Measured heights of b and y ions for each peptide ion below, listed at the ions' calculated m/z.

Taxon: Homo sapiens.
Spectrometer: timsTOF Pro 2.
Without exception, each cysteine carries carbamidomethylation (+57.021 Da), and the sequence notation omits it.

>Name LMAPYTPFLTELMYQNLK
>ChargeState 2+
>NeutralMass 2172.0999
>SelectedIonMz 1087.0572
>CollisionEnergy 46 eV
     Mass  Relative     label
  245.132       245        b2
  316.169       754        b3
  576.285       415        b5
  677.333       999        b6
  796.402       415        y6
  921.454       829        b8
 1139.577       207        y9
 1252.661       905       y10
 1264.628       207       b11
 1399.729       811       y11
 1496.782       452       y12
 1597.829       207       y13
//

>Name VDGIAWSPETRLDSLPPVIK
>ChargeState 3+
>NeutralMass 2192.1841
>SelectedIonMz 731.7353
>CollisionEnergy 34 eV
     Mass  Relative     label
  215.103       290        b2
  272.124       559        b3
  385.208       999        b4
  456.245       290        b5
  553.371       669        y5
  619.877       300     y11^2
  666.455       230        y6
  729.357       370        b7
  732.925       619     y13^2
  753.487       240        y7
  776.441       260     y14^2
  868.514       100        y8
  869.444       130     b16^2
  869.480       809     y15^2
  904.999       559     y16^2
  961.541       440     y17^2
  990.052       709     y18^2
 1047.565       380     y19^2
 1367.789       220       y12
//

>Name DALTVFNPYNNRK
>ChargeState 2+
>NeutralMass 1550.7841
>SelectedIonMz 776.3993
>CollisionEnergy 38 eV
     Mass  Relative     label
  401.203       999        b4
  500.271       200        b5
  791.416       839        y6
  905.459       859        y7
 1052.527       539        y8
 1151.596       420        y9
//